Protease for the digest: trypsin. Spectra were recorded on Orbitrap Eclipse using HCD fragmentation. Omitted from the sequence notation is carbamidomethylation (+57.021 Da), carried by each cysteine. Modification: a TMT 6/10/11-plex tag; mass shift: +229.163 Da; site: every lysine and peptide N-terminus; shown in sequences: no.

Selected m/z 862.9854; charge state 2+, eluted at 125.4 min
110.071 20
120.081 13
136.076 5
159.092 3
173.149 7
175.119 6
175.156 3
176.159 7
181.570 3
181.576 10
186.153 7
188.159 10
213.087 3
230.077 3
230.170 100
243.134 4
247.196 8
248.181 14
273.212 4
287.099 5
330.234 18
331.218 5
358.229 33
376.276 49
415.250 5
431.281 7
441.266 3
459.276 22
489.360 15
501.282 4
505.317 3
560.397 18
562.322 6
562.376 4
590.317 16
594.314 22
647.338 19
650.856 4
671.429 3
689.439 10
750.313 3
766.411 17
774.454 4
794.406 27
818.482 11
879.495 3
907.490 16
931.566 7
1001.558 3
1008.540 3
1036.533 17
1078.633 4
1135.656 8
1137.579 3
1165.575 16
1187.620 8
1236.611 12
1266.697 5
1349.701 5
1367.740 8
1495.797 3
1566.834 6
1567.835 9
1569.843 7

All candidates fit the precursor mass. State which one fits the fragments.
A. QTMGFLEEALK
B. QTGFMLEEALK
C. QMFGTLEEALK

QTMGFLEEALK, candidate A. Matching the b and y ions to the spectrum gives 20 for A, 16 for B and 14 for C.

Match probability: 99%
Fragment annotation: 376.276 = y1, 489.360 = y2, 560.397 = y3, 689.439 = y4, 818.482 = y5, 931.566 = y6, 1078.633 = y7, 1135.656 = y8, 1266.697 = y9, 1367.740 = y10, 358.229 = b1, 459.276 = b2, 590.317 = b3, 647.338 = b4, 794.406 = b5, 907.490 = b6, 1036.533 = b7, 1165.575 = b8, 1236.611 = b9, 1349.701 = b10, 671.429 = y4-H2O, 441.266 = b2-H2O, 330.234 = a1, 431.281 = a2, 562.322 = a3, 766.411 = a5, 879.495 = a6, 1008.540 = a7, 1137.579 = a8, 243.134 = internal LE, 120.081 = imm. F, 230.170 = cleaved tag